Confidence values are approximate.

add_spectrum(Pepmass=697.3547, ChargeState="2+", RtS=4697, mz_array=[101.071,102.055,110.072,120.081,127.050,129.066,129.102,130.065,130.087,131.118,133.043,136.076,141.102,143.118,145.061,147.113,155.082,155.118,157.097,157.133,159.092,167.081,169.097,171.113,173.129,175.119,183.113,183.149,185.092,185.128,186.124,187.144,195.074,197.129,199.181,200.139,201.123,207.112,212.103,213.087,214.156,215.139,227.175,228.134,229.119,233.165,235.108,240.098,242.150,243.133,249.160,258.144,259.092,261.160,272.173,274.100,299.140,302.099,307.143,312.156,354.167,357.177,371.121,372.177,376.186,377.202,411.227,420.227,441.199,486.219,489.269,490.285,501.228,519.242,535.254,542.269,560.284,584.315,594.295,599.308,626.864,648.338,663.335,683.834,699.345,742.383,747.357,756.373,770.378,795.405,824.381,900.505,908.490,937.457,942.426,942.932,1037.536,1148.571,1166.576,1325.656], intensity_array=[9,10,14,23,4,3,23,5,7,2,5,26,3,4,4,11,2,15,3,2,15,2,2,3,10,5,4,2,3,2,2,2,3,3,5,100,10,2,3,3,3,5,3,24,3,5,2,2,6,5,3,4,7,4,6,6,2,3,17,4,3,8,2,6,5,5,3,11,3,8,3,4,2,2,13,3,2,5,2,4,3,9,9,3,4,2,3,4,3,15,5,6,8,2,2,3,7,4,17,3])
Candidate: [Carbamidomethyl]-GIEELFLDLC[Carbamidomethyl]K
P(correct): 70%
Precursor neutral mass: 1392.695 Da
Peak identities:
a2	200.139
b2	228.134
y1-H2O	129.102
imm F	120.081
y9	1166.576
y2	307.143
y6	795.405
y4	535.254
y1	147.113
y3	420.227
imm E	102.055
LD-CO internal	201.123
y5	648.338
y7	908.490
b4	486.219
b3	357.177
y1-NH3	130.087
EE internal	259.092
y8	1037.536
IEE internal	372.177
FLD internal	376.186
imm C(cam)	133.043
IE internal	243.133
LF-CO internal	233.165
IE-CO internal	215.139
LF internal	261.160
y9-H2O	1148.571
b5	599.308
IEE-H2O internal	354.167
LFLD internal	489.269
LD internal	229.119
EELF internal	519.242

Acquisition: The study's record names Homo sapiens and Mus musculus. Sample details: strain: 4T1 (breast cancer cell line); material: exosomes from cell culture supernatant; extract: sequential ultracentrifugation, tryptic digest. The proteins had been digested by trypsin. Fragment ions were generated by HCD.